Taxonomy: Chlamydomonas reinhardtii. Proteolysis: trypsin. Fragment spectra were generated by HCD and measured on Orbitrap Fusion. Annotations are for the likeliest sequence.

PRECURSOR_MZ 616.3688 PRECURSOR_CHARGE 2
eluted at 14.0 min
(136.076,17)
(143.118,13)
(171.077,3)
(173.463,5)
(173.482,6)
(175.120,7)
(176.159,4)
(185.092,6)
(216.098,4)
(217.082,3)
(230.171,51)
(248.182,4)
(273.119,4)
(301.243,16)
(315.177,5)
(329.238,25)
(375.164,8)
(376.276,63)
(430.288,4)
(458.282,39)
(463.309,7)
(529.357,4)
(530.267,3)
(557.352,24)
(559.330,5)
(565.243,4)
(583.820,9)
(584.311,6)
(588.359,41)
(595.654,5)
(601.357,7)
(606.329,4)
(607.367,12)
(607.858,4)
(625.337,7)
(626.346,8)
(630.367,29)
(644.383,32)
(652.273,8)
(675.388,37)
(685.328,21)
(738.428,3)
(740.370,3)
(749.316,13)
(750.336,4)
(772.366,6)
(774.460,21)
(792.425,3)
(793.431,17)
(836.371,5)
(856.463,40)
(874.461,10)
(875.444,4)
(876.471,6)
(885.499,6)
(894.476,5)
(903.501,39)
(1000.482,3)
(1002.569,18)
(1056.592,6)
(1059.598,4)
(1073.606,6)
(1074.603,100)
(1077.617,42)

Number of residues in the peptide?
It has 7 residues.

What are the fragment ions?
376.276 (y1 +K(+229.16)), 588.359 (y3 +PD), 675.388 (y4 +S), 774.460 (y5 +V), 903.501 (y6 +E), 329.238 (b1 +(+229.16)-V), 458.282 (b2 +E), 557.352 (b3 +V), 644.383 (b4 +S), 856.463 (b6 +PD), 885.499 (y6-H2O), 301.243 (a1), 430.288 (a2), 529.357 (a3), 607.367 (precursor-H2O++), 607.858 (precursor-NH3++), 185.092 (SP internal), 230.171 (tag ion)

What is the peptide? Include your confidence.
1) (+229.16)-VEVSPDK(+229.16) | 98%